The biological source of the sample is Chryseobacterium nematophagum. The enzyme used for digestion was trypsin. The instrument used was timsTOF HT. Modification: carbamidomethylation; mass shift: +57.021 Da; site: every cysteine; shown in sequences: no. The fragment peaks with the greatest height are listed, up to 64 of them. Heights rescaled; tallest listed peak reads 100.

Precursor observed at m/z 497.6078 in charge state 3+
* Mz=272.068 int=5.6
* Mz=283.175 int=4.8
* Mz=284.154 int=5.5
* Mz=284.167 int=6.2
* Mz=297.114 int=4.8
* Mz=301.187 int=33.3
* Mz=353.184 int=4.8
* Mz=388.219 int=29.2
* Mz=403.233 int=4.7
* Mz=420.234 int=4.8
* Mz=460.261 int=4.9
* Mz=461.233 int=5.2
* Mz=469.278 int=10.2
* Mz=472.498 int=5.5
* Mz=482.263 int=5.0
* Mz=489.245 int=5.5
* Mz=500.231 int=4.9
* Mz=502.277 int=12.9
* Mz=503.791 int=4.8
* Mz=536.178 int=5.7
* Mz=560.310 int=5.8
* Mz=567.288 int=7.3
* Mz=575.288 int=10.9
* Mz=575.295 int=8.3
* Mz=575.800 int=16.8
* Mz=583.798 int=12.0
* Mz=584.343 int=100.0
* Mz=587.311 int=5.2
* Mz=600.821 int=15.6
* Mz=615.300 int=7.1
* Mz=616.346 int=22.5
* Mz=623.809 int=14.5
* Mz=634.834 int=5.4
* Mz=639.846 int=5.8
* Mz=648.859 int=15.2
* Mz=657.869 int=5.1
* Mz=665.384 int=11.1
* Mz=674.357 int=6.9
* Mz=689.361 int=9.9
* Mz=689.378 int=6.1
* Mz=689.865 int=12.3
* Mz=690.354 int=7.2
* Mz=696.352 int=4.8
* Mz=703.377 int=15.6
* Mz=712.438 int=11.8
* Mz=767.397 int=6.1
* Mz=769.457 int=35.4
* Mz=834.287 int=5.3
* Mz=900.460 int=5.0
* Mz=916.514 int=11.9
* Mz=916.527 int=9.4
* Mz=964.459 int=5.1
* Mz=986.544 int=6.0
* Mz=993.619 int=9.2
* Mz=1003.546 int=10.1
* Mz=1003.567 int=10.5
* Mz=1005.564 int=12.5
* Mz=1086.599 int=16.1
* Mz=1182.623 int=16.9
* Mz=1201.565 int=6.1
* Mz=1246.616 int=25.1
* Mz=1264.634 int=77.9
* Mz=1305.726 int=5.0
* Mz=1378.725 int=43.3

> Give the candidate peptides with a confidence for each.
ILNM(ox)SFGKPVSPGK
Certainty: 0.99

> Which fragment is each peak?
584.343 [y6]; 1264.634 [y12]; 769.457 [y8]; 301.187 [y3]; 388.219 [y4]; 1246.616 [y12-H2O]; 575.800 [y11 2+]; 1086.599 [y11-CH4SO]; 623.809 [y12-H2O 2+]; 502.277 [y10 2+]; 689.865 [y13 2+ iso1]; 712.438 [y7]; 575.288 [b5]; 1003.567 [y10]; 469.278 [y5-H2O]; 689.361 [y13 2+]; 916.527 [y9]; 567.288 [y11-NH3 2+]; 986.544 [y10-NH3]; 587.311 [b11-NH3 2+]; 283.175 [y3-H2O]

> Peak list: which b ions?
b5.

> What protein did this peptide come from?
Peptidase S8 (D1632_14605, A0A3M7L7S0), residues 358 to 371 (other genes whose proteins hold it: 1).